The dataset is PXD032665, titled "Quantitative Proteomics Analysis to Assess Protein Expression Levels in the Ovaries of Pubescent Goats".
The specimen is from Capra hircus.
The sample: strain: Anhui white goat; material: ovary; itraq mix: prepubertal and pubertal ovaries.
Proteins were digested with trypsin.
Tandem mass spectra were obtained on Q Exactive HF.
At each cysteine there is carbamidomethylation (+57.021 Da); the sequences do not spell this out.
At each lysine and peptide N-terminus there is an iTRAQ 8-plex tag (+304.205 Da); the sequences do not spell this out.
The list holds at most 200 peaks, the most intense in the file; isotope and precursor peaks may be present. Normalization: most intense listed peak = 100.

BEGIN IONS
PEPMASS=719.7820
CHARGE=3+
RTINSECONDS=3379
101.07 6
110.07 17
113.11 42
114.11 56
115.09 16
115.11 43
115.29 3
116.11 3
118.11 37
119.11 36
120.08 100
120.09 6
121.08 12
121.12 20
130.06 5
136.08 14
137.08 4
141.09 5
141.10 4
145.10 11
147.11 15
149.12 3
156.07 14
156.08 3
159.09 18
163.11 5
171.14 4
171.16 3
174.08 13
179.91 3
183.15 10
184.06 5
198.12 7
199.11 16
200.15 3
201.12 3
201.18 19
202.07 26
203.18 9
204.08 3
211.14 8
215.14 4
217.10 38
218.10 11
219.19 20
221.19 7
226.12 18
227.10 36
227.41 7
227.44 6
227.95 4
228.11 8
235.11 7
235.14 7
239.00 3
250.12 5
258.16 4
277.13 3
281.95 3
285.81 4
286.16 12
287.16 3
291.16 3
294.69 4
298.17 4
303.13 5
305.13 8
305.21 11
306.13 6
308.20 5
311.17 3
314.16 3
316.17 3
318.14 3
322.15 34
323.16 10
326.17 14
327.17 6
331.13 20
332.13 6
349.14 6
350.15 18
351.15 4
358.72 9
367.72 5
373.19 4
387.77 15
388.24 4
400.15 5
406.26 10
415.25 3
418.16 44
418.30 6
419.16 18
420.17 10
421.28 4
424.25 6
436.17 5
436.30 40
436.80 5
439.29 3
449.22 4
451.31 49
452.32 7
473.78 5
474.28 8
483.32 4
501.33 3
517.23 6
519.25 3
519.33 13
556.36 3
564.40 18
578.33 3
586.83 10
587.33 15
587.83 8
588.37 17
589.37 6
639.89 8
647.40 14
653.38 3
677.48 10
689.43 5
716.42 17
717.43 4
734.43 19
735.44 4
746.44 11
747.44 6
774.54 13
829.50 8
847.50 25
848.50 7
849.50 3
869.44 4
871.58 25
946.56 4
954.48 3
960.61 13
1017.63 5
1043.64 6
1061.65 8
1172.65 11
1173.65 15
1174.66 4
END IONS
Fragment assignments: 451.31 y(1) +K, 564.40 y(2) +L, 677.48 y(3) +L, 774.54 y(4) +P, 387.77 y(4)++, 871.58 y(5) +P, 436.30 y(5)++, 406.26 b(1) +T, 519.33 b(2) +L, 647.40 b(3) +Q, 734.43 b(4) +S, 847.50 b(5) +L, 960.61 b(6) +L, 1061.65 b(7) +T, 501.33 b(2)-H2O, 716.42 b(4)-H2O, 829.50 b(5)-H2O, 1043.64 b(7)-H2O, 415.25 internal SLLT, 101.07 Imm-Q, 305.21 tag ion, 113.11 reporter ion, 114.11 reporter ion, 115.11 reporter ion, 116.11 reporter ion, 118.11 reporter ion, 119.11 reporter ion, 121.12 reporter ion, 436.80 y(5)++ isotope, 452.32 y(1) isotope, 717.43 b(4)-H2O isotope, 735.44 b(4) isotope, 848.50 b(5) isotope, 849.50 b(5) 2nd isotope
Leading candidate: TLQSLLTPQPPLLK, near certain
Mods: only the fixed ones | Molecular formula: C86[13C]14H173N23[15N]2O26 | Error: -7.1 ppm | Share of listed intensity explained: 36% | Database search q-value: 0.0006 | Order taken from the database: P8-Q9